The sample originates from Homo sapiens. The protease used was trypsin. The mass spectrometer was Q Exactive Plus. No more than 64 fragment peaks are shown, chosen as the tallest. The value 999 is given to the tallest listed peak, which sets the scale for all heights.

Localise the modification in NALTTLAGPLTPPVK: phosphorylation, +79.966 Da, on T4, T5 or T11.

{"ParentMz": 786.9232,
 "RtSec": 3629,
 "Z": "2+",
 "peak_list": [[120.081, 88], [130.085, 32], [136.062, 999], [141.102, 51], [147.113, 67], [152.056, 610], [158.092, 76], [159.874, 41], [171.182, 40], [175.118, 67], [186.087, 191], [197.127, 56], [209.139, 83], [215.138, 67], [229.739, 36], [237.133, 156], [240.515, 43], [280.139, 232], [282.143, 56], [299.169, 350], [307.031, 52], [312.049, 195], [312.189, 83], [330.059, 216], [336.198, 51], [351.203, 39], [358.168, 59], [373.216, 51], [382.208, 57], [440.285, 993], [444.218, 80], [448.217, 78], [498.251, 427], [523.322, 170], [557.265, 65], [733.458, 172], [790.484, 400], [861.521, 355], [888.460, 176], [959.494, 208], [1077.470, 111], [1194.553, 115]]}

A fit to y8+ at 888.460 and y9+ at 959.494 is obtained with T11 and not with T5. The evidence from y8+ at 888.460 and y9+ at 959.494 fits T11 and not T4. The site is T11, that is, NALTTLAGPLT[Phospho]PPVK.

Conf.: firm
Matched peaks:
- y4+, 440.285
- y8-H3PO4+, 790.484
- y9-H3PO4+, 861.521
- b3+, 299.169
- y9+, 959.494
- b2+, 186.087
- y8+, 888.460
- y7-H3PO4+, 733.458
- y5-H3PO4+, 523.322
- a2+, 158.092
- internal LT, 215.138
- y1+, 147.113
- b4-H2O+, 382.208
- internal PV, 197.127
- b3-NH3+, 282.143
- y1-NH3+, 130.085